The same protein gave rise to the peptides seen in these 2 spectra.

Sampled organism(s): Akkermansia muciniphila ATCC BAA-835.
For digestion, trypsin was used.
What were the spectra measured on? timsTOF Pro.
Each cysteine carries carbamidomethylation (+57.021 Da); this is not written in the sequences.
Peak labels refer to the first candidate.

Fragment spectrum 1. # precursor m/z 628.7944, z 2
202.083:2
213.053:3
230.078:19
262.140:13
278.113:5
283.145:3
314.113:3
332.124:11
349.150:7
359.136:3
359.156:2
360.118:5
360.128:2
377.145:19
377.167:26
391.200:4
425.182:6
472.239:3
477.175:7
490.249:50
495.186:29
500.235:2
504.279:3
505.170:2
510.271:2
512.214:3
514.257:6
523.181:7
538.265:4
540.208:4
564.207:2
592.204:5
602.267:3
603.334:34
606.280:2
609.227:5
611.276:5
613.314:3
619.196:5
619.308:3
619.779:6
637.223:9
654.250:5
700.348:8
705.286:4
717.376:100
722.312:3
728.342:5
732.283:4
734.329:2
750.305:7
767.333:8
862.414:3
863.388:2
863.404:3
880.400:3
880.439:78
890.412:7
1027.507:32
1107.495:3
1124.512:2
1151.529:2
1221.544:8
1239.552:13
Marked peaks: 262.140 y2; 377.167 y3; 490.249 y4; 603.334 y5; 717.376 y6; 880.439 y7; 1027.507 y8; 514.257 y8++; 230.078 b2; 377.145 b3; 540.208 b4; 654.250 b5; 767.333 b6; 359.156 y3-H2O; 472.239 y4-H2O; 700.348 y6-NH3; 863.404 y7-NH3; 213.053 b2-NH3; 359.136 b3-H2O; 360.118 b3-NH3; 523.181 b4-NH3; 637.223 b5-NH3; 750.305 b6-NH3; 862.414 b7-H2O; 863.388 b7-NH3; 202.083 a2; 349.150 a3; 512.214 a4; 278.113 int. YN; 391.200 int. YNI; 425.182 int. NFY; 504.279 int. YNIL; 538.265 int. FYNI
Candidate peptides: {"DNFYNILDDK": 0.99}

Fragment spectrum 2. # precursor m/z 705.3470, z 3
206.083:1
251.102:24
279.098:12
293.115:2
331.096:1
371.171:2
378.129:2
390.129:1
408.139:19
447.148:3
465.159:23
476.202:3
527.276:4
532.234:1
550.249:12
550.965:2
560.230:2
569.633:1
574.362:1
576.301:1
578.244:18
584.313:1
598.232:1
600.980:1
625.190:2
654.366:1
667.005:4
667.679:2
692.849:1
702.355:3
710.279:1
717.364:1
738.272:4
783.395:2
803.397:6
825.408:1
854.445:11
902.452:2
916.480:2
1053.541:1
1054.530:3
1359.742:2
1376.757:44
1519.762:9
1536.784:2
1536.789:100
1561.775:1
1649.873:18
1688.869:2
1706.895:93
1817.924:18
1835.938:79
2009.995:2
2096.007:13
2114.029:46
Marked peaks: 702.355 y6; 803.397 y7; 916.480 y8; 1053.541 y9; 527.276 y9++; 1376.757 y12; 1536.789 y13; 1649.873 y14; 1706.895 y15; 569.633 y15+++; 1835.938 y16; 667.005 y17+++; 279.098 b2; 408.139 b3; 465.159 b4; 578.244 b5; 738.272 b6; 1359.742 y12-NH3; 1519.762 y13-NH3; 1688.869 y15-H2O; 1817.924 y16-H2O; 390.129 b3-H2O; 447.148 b4-H2O; 560.230 b5-H2O; 251.102 a2; 550.249 a5; 710.279 a6; 2114.029 precursor; 293.115 int. YE; 371.171 int. ICP
Candidate peptides: {"DYEGICPIIHITNAQNQK": 0.99}

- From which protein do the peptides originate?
  Alpha-glucan phosphorylase (Amuc_0235, B2UMC9).

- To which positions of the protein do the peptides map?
  DYEGICPIIHITNAQNQK (286-303), DNFYNILDDK (502-511).

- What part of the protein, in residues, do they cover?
  5% of the sequence (28 out of 554 residues).